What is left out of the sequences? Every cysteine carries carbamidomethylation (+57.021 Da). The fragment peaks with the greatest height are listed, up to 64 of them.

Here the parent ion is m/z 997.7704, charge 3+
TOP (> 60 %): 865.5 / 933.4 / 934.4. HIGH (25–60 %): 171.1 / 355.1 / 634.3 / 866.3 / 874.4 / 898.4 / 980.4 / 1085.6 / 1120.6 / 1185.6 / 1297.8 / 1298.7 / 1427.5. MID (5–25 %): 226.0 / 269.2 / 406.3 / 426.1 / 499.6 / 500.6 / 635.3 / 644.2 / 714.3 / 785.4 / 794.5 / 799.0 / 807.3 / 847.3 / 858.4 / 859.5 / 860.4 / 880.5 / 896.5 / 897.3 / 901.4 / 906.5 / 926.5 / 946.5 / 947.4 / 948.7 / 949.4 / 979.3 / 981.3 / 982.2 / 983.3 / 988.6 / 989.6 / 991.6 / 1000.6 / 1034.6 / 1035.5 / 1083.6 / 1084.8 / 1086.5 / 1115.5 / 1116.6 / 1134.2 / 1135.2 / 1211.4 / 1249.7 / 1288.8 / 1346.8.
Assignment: no reliable match

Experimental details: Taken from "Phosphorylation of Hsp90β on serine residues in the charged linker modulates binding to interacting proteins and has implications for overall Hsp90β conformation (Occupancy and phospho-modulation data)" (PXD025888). The sample material stems from Homo sapiens. The mass spectrometer used for acquisition was Orbitrap Fusion. Fragment masses are of low resolution, good to about 0.5 m/z.